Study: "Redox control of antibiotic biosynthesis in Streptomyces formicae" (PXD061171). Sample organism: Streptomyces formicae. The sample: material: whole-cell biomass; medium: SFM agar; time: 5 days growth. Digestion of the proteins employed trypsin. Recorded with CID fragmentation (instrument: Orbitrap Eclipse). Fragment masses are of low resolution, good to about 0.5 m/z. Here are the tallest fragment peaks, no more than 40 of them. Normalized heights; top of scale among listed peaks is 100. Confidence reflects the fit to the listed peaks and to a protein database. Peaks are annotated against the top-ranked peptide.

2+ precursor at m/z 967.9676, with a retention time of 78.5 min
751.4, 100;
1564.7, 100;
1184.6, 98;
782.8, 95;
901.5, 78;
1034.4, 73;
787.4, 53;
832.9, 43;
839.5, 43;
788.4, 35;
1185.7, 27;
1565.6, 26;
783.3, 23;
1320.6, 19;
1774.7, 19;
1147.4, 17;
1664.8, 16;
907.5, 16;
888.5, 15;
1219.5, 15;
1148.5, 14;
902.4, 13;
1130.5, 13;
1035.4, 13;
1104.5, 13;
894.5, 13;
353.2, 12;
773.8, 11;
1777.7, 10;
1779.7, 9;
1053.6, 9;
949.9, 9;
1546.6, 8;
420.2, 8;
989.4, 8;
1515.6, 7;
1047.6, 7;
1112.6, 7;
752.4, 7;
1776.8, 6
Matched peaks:
788.4	y6
901.5	y7
1184.6	y10
1515.6	y13
420.2	b1
751.4	b4
1034.4	b7
1147.4	b8
1130.5	b8-17
1546.6	a12
752.4	b4 13C
902.4	y7 13C
1035.4	b7 13C
1148.5	b8 13C
1185.7	y10 13C
Possible peptides:
1. [TMTpro]-DESDPADIPGLC[Carbamidomethyl]WR [90%]
Modifications: a TMTpro tag on the N-terminus and carbamidomethylation on C12
Chemical formula: C77[13C]7H128N20[15N]2O28S
Backbone bonds with an ion: 4 of 13
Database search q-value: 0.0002
Organism: Streptomyces formicae
Observed mass: 1933.921 Da